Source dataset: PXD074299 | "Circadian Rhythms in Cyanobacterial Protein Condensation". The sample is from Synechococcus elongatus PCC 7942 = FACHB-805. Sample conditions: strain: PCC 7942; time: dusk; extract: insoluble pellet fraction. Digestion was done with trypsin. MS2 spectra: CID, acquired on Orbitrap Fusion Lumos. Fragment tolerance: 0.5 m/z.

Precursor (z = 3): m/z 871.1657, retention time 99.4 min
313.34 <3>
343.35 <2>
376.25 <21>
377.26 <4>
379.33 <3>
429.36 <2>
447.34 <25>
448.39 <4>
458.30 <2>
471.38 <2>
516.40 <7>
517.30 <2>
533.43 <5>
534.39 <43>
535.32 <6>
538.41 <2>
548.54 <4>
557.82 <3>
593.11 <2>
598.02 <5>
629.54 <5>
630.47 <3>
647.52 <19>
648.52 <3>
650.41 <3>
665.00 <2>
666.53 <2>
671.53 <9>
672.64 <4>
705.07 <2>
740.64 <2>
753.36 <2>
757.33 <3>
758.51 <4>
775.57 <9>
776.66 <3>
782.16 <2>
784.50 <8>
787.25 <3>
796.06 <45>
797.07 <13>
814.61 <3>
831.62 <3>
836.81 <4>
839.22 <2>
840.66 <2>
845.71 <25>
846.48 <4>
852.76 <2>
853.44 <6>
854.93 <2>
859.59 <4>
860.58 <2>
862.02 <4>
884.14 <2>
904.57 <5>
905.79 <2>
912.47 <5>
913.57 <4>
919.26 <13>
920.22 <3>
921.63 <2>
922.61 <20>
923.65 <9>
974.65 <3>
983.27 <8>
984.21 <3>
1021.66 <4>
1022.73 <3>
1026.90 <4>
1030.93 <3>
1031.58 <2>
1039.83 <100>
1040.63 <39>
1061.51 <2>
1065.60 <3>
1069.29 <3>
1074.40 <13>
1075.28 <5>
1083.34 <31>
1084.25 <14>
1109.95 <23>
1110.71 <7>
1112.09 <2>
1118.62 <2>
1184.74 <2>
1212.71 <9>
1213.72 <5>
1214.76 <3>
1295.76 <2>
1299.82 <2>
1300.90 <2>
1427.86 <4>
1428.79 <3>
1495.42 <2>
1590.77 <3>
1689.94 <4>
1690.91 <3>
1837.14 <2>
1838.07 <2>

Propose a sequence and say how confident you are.
(tmt)-LQSILQNSVSQYVFQLSAK(tmt) (0.99)

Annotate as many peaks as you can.
b16^2 (1039.83); b12^2 (796.06); y3 (534.39); b17^2 (1083.34); y2 (447.34); b13^2 (845.71); b18-H2O^2 (1109.95); y1 (376.25); y6 (922.61); y4 (647.52); b14^2 (919.26); b17-H2O^2 (1074.40); b9 (1212.71); y6+i (923.65); b4 (671.53); y5 (775.57); b15^2 (983.27); y3-H2O (516.40); y3+i (535.32); y4-H2O (629.54); b6 (912.47); y6-H2O (904.57); b9+i (1213.72); b9-H2O^2 (598.02); b13 (1689.94); y2+i (448.39); b4+i (672.64); y1+i (377.26); y7 (1021.66); b11 (1427.86); y5-NH3 (758.51); b6+i (913.57); y4+i (648.52); b10^2 (650.41); y5+i (776.66); b12 (1590.77); b13+i (1690.91); b11+i (1428.79); y2-H2O (429.36); y8 (1184.74); y3-H2O+i (517.30); b1 (343.35); b14+i (1838.07); b10 (1299.82); b14 (1837.14); b2 (471.38)

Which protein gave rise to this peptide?
UspA domain-containing protein (Synpcc7942_0700, Q31QD7), residues 137 to 155 (shared; other genes: 1).

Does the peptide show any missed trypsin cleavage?
Zero missed sites.

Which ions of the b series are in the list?
b1, b2, b4, b6, b9, b10, b11, b12, b13, b14, b15, b16 and b17.